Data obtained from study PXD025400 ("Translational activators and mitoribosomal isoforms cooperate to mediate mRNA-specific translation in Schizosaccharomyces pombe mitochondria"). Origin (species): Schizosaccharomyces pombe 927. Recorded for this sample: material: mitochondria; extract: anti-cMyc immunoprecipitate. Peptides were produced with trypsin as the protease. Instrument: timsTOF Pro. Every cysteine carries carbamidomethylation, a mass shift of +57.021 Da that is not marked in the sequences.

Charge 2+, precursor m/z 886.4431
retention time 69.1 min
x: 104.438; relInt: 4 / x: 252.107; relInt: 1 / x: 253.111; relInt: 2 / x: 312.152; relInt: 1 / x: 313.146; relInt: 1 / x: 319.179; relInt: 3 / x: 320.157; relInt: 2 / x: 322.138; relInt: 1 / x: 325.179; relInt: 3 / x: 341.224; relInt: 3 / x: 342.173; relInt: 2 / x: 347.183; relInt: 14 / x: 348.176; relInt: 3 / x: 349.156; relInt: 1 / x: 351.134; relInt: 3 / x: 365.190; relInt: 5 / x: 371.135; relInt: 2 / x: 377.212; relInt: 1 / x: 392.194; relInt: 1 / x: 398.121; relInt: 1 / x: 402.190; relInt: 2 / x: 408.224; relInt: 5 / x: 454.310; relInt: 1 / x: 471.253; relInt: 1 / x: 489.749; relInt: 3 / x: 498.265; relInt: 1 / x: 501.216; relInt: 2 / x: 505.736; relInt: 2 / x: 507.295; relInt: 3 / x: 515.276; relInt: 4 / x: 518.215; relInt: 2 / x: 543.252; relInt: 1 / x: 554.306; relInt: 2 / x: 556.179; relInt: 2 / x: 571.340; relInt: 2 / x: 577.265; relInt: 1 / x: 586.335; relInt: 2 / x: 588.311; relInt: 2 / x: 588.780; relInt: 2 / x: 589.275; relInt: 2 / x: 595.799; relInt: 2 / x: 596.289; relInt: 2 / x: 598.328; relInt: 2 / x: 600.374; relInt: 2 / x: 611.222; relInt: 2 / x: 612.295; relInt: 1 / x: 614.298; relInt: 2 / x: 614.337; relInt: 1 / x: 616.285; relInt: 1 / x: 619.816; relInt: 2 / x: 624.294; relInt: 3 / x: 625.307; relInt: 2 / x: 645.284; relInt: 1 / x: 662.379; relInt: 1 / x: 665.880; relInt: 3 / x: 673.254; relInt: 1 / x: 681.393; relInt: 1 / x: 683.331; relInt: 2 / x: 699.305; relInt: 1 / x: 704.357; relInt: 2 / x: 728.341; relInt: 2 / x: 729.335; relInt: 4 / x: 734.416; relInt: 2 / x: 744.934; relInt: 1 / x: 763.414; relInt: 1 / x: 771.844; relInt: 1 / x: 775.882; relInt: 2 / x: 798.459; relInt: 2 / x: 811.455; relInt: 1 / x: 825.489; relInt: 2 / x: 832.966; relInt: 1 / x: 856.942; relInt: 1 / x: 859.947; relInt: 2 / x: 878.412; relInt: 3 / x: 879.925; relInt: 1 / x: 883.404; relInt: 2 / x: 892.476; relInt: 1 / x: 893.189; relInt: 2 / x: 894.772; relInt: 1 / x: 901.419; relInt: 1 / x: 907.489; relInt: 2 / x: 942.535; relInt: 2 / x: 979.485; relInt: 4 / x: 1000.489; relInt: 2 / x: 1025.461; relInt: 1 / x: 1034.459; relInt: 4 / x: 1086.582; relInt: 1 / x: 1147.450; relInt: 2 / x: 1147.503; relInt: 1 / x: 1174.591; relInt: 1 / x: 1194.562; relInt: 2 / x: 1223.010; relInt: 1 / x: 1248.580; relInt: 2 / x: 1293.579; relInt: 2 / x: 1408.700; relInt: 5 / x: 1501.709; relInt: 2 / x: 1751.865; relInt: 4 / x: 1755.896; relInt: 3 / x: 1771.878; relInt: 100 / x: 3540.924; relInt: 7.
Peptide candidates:
- HNLPGSCVLDTAVFNK	90%
Modifications: only the fixed ones | Monoisotopic mass: 1770.8723 Da | Precursor mass error: -0.4 ppm | Taxon: Schizosaccharomyces pombe
Labelled peaks: 408.224: y3, 507.295: y4, 907.489: y8, 704.357: y13(2+), 252.107: b2, 365.190: b3, 489.749: b9(2+), 1194.562: b11, 347.183: b3-H2O, 589.275: b6-NH3, 588.780: b11-H2O(2+), 1248.580: b12-NH3, 624.294: b12-H2O(2+), 1771.878: parent